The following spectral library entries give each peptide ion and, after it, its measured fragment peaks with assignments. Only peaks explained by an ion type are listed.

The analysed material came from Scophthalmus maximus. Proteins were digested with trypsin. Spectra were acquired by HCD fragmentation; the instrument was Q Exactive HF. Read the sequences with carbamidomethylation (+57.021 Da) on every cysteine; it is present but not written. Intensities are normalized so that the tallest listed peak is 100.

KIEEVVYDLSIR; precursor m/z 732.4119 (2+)
136.076	52	imm Y
175.119	29	y1
488.318	32	y4
766.412	36	y6
865.476	50	y7
964.557	34	y8
1093.590	28	y9
1222.636	100	y10
1335.724	32	y11
Conf.: 0.99

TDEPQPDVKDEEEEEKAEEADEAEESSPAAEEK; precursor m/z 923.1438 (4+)
147.113	8	y1
189.087	8	a2
201.088	21	int AE
217.082	39	b2
226.118	29	int PQ
245.076	10	int DE
258.146	9	y2-H2O
259.093	12	int EE
276.154	7	y2
322.666	22	y6^2
328.113	7	b3-H2O
330.129	7	int AEE
346.123	30	b3
369.180	8	int PAAE
405.198	7	y3
476.237	10	y4
547.275	9	y5
571.239	21	b5
644.324	100	y6
731.356	50	y7
805.339	14	b21^3
818.387	92	y8
848.356	16	b22^3
872.033	9	b23^3
929.426	10	y9-H2O
947.431	63	y9
1040.462	8	y28^3
1041.444	6	b18-NH3^2
1049.955	9	b18^2
1058.456	10	y10-H2O
1076.475	39	y10
1114.475	12	b19^2
1115.478	17	y30^3
1147.515	10	y11
1149.986	11	b20^2
1207.501	32	b21^2
1272.041	32	b22^2
1298.553	10	b23-H2O^2
1372.070	18	b24^2
1514.618	7	b27-H2O^2
Conf.: 0.99

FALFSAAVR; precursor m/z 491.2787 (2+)
120.081	100	imm F
158.093	5	y1-NH3
175.119	18	y1
191.118	50	a2
219.113	71	b2
233.165	13	int LF-CO
242.151	6	int AAV
261.160	9	int LF
328.197	5	y3-NH3
332.198	11	b3
345.227	5	y3
373.220	5	y7-H2O^2
416.265	14	y4
503.295	65	y5
632.352	4	y6-H2O
650.362	100	y6
763.446	69	y7
834.482	24	y8
Conf.: 0.99

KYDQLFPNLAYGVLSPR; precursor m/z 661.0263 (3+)
120.081	39	imm F
136.076	69	imm Y
173.128	6	int LS-CO
175.119	11	y1
184.108	6	int PN-CO
201.123	7	int LS
212.103	31	int PN
221.092	5	int YG
255.146	6	y2-NH3
272.172	10	y2
320.160	7	int YGV
325.188	11	int PNL
359.206	23	y3
396.225	11	y7^2
472.290	40	y4
503.752	7	b8^2
560.298	20	b9^2
571.358	19	y5
593.830	5	y11^2
618.325	8	y16^3
628.379	99	y6
648.336	16	b5
767.405	6	a6
778.380	6	b6-NH3
791.442	100	y7
795.404	52	b6
862.479	41	y8
975.572	7	y9
989.476	5	b8-NH3
1006.501	58	b8
1119.583	13	b9
1173.601	7	b10-NH3
1186.657	4	y11
1190.623	22	b10
Conf.: 0.99

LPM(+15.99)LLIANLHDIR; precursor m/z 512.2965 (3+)
110.072	21	imm H
175.120	27	y1
183.150	25	a2
288.202	81	y2
327.192	10	y5^2
403.227	15	y3
419.737	10	y7^2
474.601	81	y12^3
474.936	100	y12^3 13C
540.293	28	y4
589.360	22	y10^2
697.436	13	b6
711.392	15	y12^2
838.452	25	y7
951.528	24	y8
Conf.: 0.99